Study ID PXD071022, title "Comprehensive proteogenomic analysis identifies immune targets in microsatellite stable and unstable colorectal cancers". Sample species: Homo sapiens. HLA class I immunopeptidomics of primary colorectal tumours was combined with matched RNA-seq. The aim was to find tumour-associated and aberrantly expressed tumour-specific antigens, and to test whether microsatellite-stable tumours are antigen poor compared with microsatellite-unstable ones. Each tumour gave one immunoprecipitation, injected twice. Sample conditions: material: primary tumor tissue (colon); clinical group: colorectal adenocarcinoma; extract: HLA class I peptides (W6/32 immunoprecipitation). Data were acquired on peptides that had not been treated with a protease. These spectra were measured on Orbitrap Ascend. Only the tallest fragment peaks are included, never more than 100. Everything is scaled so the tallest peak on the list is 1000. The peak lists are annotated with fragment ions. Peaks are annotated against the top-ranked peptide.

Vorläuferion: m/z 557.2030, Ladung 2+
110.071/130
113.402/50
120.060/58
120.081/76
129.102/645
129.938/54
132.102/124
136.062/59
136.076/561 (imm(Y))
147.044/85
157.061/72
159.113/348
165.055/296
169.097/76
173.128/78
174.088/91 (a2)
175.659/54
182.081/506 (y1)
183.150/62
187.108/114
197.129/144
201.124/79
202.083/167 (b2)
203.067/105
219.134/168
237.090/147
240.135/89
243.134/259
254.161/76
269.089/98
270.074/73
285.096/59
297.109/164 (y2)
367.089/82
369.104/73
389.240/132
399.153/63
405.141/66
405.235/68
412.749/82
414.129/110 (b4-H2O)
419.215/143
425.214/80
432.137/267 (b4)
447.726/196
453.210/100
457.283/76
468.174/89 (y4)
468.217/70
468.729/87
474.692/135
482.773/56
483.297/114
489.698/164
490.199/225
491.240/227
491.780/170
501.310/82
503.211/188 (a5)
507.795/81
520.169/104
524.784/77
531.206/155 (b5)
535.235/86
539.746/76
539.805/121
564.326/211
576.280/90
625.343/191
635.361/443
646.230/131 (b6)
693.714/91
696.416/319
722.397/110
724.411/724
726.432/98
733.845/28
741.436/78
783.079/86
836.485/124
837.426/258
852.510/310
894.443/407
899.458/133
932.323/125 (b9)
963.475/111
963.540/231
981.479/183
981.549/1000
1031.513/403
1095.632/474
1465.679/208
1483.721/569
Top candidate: NSDDVDGNDY
Conf.: probable, 90%
Molecular formula: C43H60N12O23; Calculated mass: 1112.3894 Da; Error: +1.8 ppm; Explained intensity: 16%; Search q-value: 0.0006